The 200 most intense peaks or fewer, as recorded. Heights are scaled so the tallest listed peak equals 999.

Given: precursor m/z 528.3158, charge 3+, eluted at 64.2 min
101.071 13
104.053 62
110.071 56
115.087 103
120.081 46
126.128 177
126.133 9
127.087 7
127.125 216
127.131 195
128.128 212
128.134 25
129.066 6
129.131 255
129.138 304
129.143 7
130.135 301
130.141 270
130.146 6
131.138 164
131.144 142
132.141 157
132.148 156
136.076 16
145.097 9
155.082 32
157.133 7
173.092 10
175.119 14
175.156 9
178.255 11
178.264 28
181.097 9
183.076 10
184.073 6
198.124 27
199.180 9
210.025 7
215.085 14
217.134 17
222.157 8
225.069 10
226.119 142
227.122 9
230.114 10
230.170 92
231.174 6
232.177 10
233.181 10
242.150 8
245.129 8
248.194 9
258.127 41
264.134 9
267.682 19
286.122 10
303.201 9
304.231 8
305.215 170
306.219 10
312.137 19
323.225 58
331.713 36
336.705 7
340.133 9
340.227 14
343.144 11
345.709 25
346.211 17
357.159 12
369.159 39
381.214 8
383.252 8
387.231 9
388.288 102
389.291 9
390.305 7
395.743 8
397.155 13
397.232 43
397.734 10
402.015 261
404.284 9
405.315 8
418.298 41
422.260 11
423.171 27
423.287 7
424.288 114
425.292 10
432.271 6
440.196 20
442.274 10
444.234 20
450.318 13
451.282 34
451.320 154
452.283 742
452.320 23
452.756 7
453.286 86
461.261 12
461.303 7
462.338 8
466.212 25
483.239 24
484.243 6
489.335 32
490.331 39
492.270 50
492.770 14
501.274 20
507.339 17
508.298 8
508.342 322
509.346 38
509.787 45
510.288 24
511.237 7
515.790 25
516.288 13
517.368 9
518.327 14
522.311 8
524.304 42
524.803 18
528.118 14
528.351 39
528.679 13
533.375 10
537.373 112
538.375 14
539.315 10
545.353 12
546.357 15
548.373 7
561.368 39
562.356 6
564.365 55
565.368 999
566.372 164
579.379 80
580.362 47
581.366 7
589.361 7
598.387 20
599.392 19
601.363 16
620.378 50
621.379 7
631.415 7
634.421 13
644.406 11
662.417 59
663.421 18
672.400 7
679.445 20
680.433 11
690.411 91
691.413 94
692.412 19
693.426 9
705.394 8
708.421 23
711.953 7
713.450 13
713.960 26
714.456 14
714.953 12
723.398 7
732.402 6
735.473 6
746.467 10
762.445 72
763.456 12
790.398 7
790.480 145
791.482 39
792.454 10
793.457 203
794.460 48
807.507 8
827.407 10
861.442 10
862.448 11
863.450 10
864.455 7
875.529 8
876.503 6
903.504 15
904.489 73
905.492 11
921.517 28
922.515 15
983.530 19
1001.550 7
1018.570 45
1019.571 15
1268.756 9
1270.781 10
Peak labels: 101.071 is imm(Q), 104.053 is imm(M), 120.081 is imm(F), 126.128 is tag reporter, 126.133 is tag reporter, 127.087 is internal T(-h2o)A-CO, 127.125 is tag reporter, 127.131 is tag reporter, 128.128 is tag reporter, 128.134 is tag reporter, 129.066 is internal AG, 129.131 is tag reporter, 129.138 is tag reporter, 129.143 is tag reporter, 130.135 is tag reporter, 130.141 is tag reporter, 130.146 is tag reporter, 131.138 is tag reporter, 131.144 is tag reporter, 132.141 is tag reporter, 132.148 is tag reporter, 155.082 is internal T(-h2o)A, 198.124 is internal PQ-CO, 215.085 is internal MT(-h2o), 226.119 is internal PQ, 227.122 is internal PQ M+1, 286.122 is internal MT(-h2o)A, 305.215 is whole tag, 306.219 is whole tag M+1, 331.713 is y4 2+, 343.144 is internal QMT(-h2o), 357.159 is internal PQM, 397.232 is y5 2+, 397.734 is y5 2+ M+1, 424.288 is a1, 425.292 is a1 M+1, 440.196 is internal PQMT(-h2o), 451.320 is y1, 452.283 is b1, 452.320 is y1 M+1, 453.286 is b1 M+1, 461.261 is y6 2+, 490.331 is y2-H2O, 501.274 is y7-NH3 2+, 508.342 is y2, 509.346 is y2 M+1, 509.787 is y7 2+, 510.288 is y7 2+ M+1, 511.237 is internal PQMT(-h2o)A, 522.311 is prec-H2O 3+, 537.373 is a2, 538.375 is a2 M+1, 561.368 is y3-H2O, 562.356 is y3-NH3, 565.368 is b2, 566.372 is b2 M+1, 579.379 is y3, 634.421 is a3, 644.406 is b3-H2O, 662.417 is b3, 663.421 is b3 M+1, 790.480 is b4, 791.482 is b4 M+1, 793.457 is y5, 794.460 is y5 M+1, 903.504 is b5-H2O, 904.489 is b5-NH3, 905.492 is b5-NH3 M+1, 921.517 is b5, 922.515 is b5 M+1, 1001.550 is y7-NH3, 1018.570 is y7, 1019.571 is y7 M+1
Top hit: (tmtpro)-FIPQMT(-h2o)AGK(tmtpro), highly likely, 90%
Modifications: a TMTpro tag on the N-terminus, dehydration on T6 and a TMTpro tag on K9
Mass error: +3.6 ppm
Explained intensity: 73%
Cleavages seen: 8 of 8
Protein match: Long-chain specific acyl-CoA dehydrogenase, mitochondrial (Acadl, P51174)
Protein's organism: Mus musculus
Observed mass: 1581.926 Da
Order taken from the database: none

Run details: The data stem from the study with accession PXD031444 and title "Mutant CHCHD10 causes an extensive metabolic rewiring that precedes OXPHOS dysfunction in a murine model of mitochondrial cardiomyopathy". The sample originates from Mus musculus. Recorded for this sample: material: heart. The proteins were cleaved with trypsin. Spectra were recorded on Orbitrap Fusion Lumos using HCD fragmentation.